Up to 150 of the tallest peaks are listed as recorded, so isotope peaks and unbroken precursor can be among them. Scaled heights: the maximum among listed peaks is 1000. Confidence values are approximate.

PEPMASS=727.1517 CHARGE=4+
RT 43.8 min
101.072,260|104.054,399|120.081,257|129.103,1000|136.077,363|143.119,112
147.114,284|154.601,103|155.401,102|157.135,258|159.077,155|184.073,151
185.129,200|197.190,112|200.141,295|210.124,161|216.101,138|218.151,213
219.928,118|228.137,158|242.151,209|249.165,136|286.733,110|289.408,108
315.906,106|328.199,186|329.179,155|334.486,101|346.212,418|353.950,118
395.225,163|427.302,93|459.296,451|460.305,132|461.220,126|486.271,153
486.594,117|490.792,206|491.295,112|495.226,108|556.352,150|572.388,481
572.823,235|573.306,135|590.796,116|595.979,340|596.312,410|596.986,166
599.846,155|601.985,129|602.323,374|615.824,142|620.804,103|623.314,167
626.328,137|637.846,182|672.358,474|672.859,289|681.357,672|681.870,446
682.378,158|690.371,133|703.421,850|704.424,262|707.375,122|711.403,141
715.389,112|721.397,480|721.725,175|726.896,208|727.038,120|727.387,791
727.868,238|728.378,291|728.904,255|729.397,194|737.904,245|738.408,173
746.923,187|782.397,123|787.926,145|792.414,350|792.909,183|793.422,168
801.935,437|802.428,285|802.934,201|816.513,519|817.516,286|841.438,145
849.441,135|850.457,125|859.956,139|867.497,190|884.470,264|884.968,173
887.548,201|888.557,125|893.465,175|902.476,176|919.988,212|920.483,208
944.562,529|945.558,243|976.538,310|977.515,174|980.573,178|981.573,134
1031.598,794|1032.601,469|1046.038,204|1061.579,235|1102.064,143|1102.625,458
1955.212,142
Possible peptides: {"IKDAKPDVLYMSLQNSASGALMLIQAK": "99%"}
PTMs: none
Formula: C128H217N33O39S2
Error: +11.1 ppm
Matched intensity: 54%
Backbone bonds with an ion: 19 of 26
Precursor neutral mass: 2904.578 Da
Peak labels: 101.07: immonium Q | 104.05: immonium M | 129.10: y1-H2O | 136.08: immonium Y | 147.11: y1 | 157.14: internal AL-CO | 159.08: internal SA | 185.13: internal AL | 200.14: y2-H2O | 216.10: internal ASG | 218.15: y2 | 242.15: internal LQ | 328.20: y3-H2O | 329.18: y3-NH3 | 346.21: y3 | 459.30: y4 | 490.79: b9++ | 491.30: b9++ iso1 | 495.23: internal LYMS | 556.35: b5 | 572.39: y5 | 601.99: b16+++ | 637.85: b11++ | 672.36: b12-H2O++ | 672.86: b12-H2O++ iso1 | 681.36: b12++ | 703.42: y6 | 704.42: y6 iso1 | 707.38: y14-H2O++ | 728.90: b13-H2O++ | 737.90: b13++ | 738.41: b13++ iso1 | 801.94: b14++ | 816.51: y7 | 817.52: y7 iso1 | 850.46: y24+++ | 867.50: b8 | 887.55: y8 | 888.56: y8 iso1 | 893.47: b16-H2O++ | 902.48: b16++ | 944.56: y9 | 945.56: y9 iso1 | 980.57: b9 | 981.57: b9 iso1 | 1031.60: y10 | 1032.60: y10 iso1 | 1102.06: b21++ | 1102.63: y11

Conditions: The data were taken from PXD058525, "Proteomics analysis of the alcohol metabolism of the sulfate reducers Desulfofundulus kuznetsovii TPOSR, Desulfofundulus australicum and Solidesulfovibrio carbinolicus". Digestion of the proteins employed trypsin. Instrument used: Orbitrap Exploris 480. Fragmentation used: HCD.